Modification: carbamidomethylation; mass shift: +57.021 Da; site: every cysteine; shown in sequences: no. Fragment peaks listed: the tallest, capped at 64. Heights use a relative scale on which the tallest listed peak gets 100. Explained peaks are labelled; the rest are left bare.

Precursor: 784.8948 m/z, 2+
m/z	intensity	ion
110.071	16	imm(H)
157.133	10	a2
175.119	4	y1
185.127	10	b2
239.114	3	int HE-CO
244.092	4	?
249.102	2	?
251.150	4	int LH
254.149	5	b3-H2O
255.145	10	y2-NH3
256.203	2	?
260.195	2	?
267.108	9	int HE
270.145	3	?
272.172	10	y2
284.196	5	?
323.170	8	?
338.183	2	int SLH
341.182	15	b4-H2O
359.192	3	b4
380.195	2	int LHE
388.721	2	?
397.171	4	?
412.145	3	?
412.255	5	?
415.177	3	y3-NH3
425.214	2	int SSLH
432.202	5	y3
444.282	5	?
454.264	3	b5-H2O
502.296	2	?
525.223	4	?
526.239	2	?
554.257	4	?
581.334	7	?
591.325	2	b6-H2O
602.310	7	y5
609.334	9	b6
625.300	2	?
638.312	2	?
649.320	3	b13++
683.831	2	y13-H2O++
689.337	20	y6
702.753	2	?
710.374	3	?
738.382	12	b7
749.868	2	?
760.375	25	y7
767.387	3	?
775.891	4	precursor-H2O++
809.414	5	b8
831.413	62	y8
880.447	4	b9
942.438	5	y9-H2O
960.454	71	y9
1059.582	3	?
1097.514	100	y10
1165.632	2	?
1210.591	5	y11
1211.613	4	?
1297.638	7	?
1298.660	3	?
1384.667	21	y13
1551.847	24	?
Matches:
#1 ALSSLHEAASGLCPR: 99%
Modifications: only the fixed ones | Elemental formula: C65H109N21O22S | Error: -1.7 ppm | Intensity explained: 80% | Cleavages seen: 11 of 14 | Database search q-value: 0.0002 | Measured neutral mass: 1567.775 Da

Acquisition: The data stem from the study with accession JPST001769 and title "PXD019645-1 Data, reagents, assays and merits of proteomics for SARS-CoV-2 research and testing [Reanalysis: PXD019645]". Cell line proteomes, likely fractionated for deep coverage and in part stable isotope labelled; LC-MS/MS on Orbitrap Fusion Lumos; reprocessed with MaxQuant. Proteins were cut into peptides with trypsin. For these measurements the instrument was Orbitrap Fusion Lumos.